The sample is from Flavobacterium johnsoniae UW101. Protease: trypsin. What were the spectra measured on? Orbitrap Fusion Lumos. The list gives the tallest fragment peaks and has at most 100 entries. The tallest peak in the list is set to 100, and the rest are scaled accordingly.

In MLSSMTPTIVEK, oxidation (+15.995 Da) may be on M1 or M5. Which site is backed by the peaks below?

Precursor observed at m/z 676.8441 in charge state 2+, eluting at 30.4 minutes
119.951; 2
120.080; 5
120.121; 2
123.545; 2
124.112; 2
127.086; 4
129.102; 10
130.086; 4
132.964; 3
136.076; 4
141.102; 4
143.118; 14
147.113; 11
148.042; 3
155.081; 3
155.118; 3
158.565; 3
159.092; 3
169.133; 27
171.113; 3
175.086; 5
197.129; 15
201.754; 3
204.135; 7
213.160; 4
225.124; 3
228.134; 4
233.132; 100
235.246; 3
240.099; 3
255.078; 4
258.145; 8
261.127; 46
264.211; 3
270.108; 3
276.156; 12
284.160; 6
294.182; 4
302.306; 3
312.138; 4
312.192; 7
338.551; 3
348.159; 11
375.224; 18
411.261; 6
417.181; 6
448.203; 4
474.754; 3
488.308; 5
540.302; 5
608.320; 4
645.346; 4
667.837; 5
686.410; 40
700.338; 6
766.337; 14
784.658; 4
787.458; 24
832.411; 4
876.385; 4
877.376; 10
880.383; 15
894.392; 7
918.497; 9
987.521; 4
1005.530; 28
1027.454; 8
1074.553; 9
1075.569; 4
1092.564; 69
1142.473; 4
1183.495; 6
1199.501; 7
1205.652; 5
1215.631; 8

It is M1, and not M5, that fits b2 at 261.127, y9 at 1005.530 and y10 at 1092.564. The modification is assigned to M1: M(ox)LSSMTPTIVEK.

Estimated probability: 99%
Matched peaks:
129.102,y1-H2O
130.086,y1-NH3
147.113,y1
197.129,b2-CH4SO
213.160,int. IV
233.132,a2
258.145,y2-H2O
261.127,b2
276.156,y2
284.160,b3-CH4SO
294.182,int. PTI-H2O
312.192,int. PTI
348.159,b3
375.224,y3
411.261,int. PTIV
417.181,b4-H2O
488.308,y4
540.302,int. PTIVE
667.837,parent-H2O++
686.410,y6
700.338,b7-CH4SO
787.458,y7
918.497,y8
987.521,y9-H2O
1005.530,y9
1074.553,y10-H2O
1092.564,y10
1205.652,y11